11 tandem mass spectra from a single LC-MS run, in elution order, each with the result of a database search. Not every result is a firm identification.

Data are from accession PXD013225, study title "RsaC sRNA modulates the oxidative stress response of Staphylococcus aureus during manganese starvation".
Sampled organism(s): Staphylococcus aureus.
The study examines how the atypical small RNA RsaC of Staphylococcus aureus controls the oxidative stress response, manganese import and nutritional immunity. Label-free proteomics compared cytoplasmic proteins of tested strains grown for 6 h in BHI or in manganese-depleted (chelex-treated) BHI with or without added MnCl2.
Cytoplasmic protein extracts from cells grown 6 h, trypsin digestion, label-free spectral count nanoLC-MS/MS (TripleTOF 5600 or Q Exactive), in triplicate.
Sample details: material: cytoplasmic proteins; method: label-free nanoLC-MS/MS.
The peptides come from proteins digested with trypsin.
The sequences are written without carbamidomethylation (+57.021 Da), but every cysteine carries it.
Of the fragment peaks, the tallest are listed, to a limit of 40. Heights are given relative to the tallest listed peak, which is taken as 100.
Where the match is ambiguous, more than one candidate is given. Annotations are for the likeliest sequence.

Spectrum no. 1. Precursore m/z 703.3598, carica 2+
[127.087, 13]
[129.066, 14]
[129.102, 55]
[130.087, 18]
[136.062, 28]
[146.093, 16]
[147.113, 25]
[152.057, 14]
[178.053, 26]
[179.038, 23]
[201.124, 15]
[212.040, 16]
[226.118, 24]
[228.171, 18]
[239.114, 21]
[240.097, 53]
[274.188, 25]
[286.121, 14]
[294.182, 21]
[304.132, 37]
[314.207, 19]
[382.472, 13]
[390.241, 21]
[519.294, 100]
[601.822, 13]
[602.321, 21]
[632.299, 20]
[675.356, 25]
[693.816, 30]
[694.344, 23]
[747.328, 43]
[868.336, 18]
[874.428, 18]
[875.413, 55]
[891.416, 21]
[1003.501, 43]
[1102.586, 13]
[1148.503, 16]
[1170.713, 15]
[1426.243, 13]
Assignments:
274.19 y2 +VR
632.30 y5 +NN(+0.98)E
747.33 y6 +D
1102.59 y9 +VKK
602.32 y10++ +T
304.13 b3 +AMT
286.12 b3-H2O
Candidate: AMTVKKDNN(+0.98)EVR
How sure: possible
Alternative assignments: AMTVKKDN(+0.98)NEVR - possible
Protein's organism: Staphylococcus aureus

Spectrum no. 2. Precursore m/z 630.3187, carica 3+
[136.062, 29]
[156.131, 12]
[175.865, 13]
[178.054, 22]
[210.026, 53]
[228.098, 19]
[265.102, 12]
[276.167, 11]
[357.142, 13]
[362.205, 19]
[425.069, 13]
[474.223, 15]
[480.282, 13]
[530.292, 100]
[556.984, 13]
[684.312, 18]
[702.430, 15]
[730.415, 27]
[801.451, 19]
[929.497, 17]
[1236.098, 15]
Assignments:
362.21 y3 +SQK
530.29 y5 +PA
730.42 y7 +SI
801.45 y8 +A
929.50 y9 +Q
474.22 b5
228.10 b3-H2O
357.14 b4-H2O
Candidate: SSAEVQQTQQASIPASQK selected as M+1
How sure: probable
Intensity explained: 49%

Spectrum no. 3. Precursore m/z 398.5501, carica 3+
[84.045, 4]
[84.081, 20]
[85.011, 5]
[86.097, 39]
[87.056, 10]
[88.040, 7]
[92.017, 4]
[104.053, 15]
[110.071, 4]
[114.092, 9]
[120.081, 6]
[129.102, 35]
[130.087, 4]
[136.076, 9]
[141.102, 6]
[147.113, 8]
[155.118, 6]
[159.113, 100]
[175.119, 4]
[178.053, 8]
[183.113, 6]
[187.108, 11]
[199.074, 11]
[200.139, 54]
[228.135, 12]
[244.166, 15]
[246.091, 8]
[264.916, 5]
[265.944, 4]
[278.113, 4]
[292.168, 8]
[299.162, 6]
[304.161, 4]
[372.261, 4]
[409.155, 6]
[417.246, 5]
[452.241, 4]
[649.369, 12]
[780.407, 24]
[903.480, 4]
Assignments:
147.11 y1 +K
244.17 y2 +P
372.26 y3 +K
649.37 y5 +NY
780.41 y6 +M
187.11 b2 +SV
129.10 y1-H2O
130.09 y1-NH3
159.11 a2
200.14 int. NI-CO
228.14 int. NI
246.09 int. MN
278.11 int. NY
292.17 int. YK
409.16 int. MNY
84.08 imm K-NH3
86.10 imm L/I
87.06 imm N
104.05 imm M
136.08 imm Y
Candidate: SVNIMNYKPK
How sure: confident
Precursor mass error: +0.9 ppm
Intensity explained: 78%
Protein's organism: Staphylococcus aureus
Termini: one end was not made by the enzyme

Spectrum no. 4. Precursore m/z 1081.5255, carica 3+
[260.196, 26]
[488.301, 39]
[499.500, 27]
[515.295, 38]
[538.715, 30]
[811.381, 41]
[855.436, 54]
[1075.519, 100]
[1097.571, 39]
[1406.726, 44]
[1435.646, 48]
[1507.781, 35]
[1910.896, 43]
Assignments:
260.20 y2 +LK
488.30 y4 +DI
1406.73 y13
1507.78 y14 +T
1910.90 y18
515.30 b5
855.44 b8 +PQD
1097.57 b10 +NK
1075.52 parent-NH3+++
Candidate: VATSRPQDNKSFSSN(+0.98)NTTTNTSSNNVDILK selected as M+1
How sure: possible
Alternative assignments: VATSRPQDNKSFSSNN(+0.98)TTTNTSSNNVDILK selected as M+1 - unlikely; VATSRPQDNKSFSSNNTTTN(+0.98)TSSNNVDILK selected as M+1 - unlikely; VATSRPQDNKSFSSNNTTTNTSSN(+0.98)NVDILK selected as M+1 - unlikely

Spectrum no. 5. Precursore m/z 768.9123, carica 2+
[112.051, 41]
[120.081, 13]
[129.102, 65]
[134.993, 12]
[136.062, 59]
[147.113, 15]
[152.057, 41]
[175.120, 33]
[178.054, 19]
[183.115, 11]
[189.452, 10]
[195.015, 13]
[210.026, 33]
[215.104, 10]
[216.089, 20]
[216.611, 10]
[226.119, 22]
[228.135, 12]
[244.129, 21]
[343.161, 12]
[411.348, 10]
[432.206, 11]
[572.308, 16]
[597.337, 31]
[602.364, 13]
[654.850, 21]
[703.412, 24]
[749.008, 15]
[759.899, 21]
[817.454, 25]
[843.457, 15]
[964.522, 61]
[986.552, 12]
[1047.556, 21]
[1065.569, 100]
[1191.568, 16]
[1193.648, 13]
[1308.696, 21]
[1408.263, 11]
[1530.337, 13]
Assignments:
175.12 y1 +R
602.36 y5
703.41 y6 +T
817.45 y7 +N
964.52 y8 +F
1065.57 y9 +T
597.34 y10++ +K
1308.70 y11 +D
654.85 y11++
228.14 b3 +GAV
343.16 b4 +D
572.31 b6 +KT
1047.56 y9-H2O
759.90 parent-NH3++
215.10 int. VD
244.13 int. DK
120.08 imm F
Candidate: GAVDKTFNTSQLVR selected as M+1
How sure: confident
Intensity explained: 48%
Protein's organism: Staphylococcus aureus

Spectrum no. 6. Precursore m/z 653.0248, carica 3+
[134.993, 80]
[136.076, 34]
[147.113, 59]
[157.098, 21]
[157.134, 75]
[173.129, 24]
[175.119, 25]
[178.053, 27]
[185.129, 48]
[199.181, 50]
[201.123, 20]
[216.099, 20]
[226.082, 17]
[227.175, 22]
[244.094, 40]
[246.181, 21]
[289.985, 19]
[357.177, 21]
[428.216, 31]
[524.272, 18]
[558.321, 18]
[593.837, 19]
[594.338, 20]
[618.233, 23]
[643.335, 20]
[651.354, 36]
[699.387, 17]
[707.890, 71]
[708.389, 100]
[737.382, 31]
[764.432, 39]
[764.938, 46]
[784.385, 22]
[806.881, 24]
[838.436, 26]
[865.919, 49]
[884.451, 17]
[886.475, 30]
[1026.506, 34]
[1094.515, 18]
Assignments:
175.12 y1 +R
558.32 y11++
593.84 y12++ +A
651.35 y13++ +D
707.89 y14++ +L
764.43 y15++ +I
886.48 y17++ +N(+0.98)E
185.13 b2 +LA
1026.51 b10
699.39 y14-NH3++
524.27 b5-H2O
157.13 a2
216.10 int. TGG
594.34 y12++ isotope
708.39 y14++ isotope
764.94 y15++ isotope
Candidate: LAN(+0.98)EILDAANNTGGAVKKR selected as M+1
How sure: likely
Alternative assignments: LANEILDAANNTGGAVKKR selected as M+2 - unlikely
Protein's organism: Staphylococcus aureus

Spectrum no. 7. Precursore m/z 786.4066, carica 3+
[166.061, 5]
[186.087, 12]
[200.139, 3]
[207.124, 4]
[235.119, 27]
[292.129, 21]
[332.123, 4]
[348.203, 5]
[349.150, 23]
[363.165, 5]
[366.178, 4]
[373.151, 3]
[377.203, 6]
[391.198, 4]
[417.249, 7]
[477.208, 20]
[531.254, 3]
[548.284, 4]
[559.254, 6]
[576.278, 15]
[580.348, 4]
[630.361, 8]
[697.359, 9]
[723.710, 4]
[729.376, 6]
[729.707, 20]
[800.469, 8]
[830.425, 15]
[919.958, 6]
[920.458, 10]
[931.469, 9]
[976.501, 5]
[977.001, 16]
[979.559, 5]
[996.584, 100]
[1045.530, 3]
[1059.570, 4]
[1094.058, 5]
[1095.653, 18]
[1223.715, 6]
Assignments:
377.20 y3 +TEK
830.43 y7
931.47 y8 +T
1059.57 y9 +K
920.46 y16++
977.00 y17++ +L
1045.53 y18++ +H
1094.06 y19++ +P
729.71 y19+++
Candidate: GIPHLYVTN(+0.98)NSTKTPEQVTEK
How sure: possible
Alternative assignments: GIPHLYVTNN(+0.98)STKTPEQVTEK - possible
Protein's organism: Staphylococcus aureus

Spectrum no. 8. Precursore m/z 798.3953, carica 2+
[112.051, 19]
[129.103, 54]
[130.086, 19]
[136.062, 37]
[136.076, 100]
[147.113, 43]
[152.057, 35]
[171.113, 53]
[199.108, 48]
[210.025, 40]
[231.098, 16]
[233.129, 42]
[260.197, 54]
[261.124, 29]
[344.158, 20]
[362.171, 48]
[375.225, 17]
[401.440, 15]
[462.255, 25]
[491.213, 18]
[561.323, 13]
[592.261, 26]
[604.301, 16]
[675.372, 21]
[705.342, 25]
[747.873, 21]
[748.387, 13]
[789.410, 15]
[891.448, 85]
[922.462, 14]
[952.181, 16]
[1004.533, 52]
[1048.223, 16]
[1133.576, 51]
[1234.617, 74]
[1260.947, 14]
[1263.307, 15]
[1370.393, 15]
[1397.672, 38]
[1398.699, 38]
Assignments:
147.11 y1 +K
260.20 y2 +I
375.23 y3 +D
462.26 y4 +S
561.32 y5 +V
675.37 y6 +N
891.45 y8 +SE
1004.53 y9 +I
1133.58 y10 +E
1234.62 y11 +T
1397.67 y12 +Y
747.87 y13++ +P
199.11 b2 +TP
362.17 b3 +Y
592.26 b5 +TE
705.34 b6 +I
129.10 y1-H2O
130.09 y1-NH3
344.16 b3-H2O
171.11 a2
231.10 int. TE
233.13 int. PY-CO
261.12 int. PY
491.21 int. PYTE
604.30 int. PYTEI
136.08 imm Y
Candidate: TPYTEISENVSDIK
How sure: confident
Precursor mass error: +2.1 ppm
Intensity explained: 77%
Protein's organism: Staphylococcus aureus
Termini: one end was not made by the enzyme

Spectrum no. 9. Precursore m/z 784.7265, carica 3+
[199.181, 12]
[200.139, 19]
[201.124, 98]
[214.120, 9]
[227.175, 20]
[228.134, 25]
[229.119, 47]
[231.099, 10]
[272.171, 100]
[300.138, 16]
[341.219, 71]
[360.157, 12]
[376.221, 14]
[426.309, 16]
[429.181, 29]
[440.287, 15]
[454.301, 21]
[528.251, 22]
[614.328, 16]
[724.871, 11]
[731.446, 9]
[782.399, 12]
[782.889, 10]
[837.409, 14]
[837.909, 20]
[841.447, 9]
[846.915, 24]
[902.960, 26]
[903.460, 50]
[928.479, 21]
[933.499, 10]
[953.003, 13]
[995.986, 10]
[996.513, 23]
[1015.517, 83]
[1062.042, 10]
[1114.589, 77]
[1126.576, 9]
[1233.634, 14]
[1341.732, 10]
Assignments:
376.22 y3 +QTK
731.45 y6 +KQV
933.50 y8 +SD
1233.63 y11 +TAQ
724.87 y14++ +GGT
902.96 y17++ +IEN
995.99 y19++ +SV
229.12 b2 +DI
360.16 b3 +M
1114.59 y10-H2O
837.41 y16-H2O++
837.91 y16-NH3++
429.18 b4-H2O
528.25 b5-H2O
201.12 a2
903.46 y17++ isotope
Candidate: DIMSVIENGGTTAQSDKQVQTK selected as M+2
How sure: likely
Alternative assignments: DIMSVIEN(+0.98)GGTTAQSDKQVQTK selected as M+1 - unlikely

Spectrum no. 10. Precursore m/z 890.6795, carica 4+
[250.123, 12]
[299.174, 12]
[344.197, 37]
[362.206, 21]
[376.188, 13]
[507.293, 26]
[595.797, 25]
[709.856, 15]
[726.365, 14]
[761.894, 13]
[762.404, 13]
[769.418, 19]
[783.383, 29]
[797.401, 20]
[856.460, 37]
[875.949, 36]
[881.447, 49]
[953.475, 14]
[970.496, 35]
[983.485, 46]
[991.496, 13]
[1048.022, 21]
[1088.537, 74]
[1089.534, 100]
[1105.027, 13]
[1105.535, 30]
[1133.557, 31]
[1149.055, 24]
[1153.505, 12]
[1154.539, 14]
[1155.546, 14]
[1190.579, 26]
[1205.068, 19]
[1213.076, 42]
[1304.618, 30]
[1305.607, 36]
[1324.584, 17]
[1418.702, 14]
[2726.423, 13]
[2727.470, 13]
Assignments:
507.29 y4
856.46 y7 +SYV
970.50 y8 +N
1133.56 y9 +Y
299.17 b3 +ANL
769.42 b7
761.89 b13++
875.95 b15++ +ID
983.49 b17++ +TN
1105.03 b19++ +QD
1213.08 b21++ +SE
953.48 y8-NH3
1105.54 b19++ isotope
Candidate: ANLVNRTPEERQNIDTNQDSEYNSYVNFVK selected as M+2
How sure: probable
Intensity explained: 34%

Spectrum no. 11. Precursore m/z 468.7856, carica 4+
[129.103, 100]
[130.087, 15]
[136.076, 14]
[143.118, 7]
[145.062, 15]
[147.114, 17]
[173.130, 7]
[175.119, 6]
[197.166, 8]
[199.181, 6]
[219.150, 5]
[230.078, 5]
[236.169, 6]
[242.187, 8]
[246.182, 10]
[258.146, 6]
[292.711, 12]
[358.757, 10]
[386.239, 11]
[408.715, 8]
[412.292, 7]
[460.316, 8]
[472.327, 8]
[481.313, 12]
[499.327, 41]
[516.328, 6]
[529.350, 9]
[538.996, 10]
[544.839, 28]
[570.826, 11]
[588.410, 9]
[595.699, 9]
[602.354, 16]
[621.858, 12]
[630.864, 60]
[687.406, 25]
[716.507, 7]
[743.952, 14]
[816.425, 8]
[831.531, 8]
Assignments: -
Candidate: not identified